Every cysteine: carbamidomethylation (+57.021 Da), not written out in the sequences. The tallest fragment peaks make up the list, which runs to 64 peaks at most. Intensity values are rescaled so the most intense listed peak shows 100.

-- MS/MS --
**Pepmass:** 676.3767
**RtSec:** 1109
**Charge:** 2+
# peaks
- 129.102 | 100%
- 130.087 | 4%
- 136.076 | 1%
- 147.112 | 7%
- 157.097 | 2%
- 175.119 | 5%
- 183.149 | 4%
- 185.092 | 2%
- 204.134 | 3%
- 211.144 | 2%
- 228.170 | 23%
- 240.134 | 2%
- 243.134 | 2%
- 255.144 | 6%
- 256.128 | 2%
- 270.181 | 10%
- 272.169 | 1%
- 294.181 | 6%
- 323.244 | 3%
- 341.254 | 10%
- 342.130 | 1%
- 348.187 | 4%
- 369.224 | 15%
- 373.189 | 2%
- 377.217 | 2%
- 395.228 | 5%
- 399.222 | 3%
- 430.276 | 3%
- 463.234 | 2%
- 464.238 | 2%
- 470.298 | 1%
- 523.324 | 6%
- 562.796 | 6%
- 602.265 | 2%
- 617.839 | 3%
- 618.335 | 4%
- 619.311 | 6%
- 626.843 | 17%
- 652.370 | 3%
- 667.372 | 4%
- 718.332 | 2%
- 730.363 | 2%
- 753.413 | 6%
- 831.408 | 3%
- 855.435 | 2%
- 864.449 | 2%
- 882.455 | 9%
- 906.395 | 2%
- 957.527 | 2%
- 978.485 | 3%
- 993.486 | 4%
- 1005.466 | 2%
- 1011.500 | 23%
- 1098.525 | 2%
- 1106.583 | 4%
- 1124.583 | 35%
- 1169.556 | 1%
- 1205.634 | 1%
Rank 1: VKIEETEKTFK, high
Elemental formula: C61H102N14O20; Calculated mass: 1350.7395 Da; Bond coverage: 10 of 10; Source protein: DNA-directed RNA polymerase subunit beta' (rpoC, Q0RRS9); Residues: 1040-1050; Neutral mass: 1350.739 Da; Order not shown by the fragments: none
Peaks accounted for: 129.102: y1-H2O, 1124.583: y9, 1011.500: y8, 228.170: b2, 626.843: y10++, 341.254: b3, 882.455: y7, 147.112: y1, 562.796: y9++, 294.181: y2, 753.413: y6, 523.324: y4, 395.228: y3, 1106.583: y9-H2O, 130.087: y1-NH3, 993.486: y8-H2O, 667.372: prec-H2O++, 618.335: y10-NH3++, 323.244: b3-H2O, 652.370: y5, 617.839: y10-H2O++, 243.134: IE internal, 211.144: b2-NH3, 864.449: y7-H2O, 957.527: b8, 377.217: y3-H2O, 470.298: b4, 1205.634: b10

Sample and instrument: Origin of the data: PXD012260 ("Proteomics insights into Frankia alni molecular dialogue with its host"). Sampled organism(s): Frankia alni ACN14a. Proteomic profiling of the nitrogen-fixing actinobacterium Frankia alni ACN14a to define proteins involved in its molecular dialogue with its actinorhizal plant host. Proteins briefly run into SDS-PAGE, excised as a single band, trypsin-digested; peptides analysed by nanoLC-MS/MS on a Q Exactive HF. Experimental condition: strain: ACN14a. The protein sample was treated with trypsin for digestion.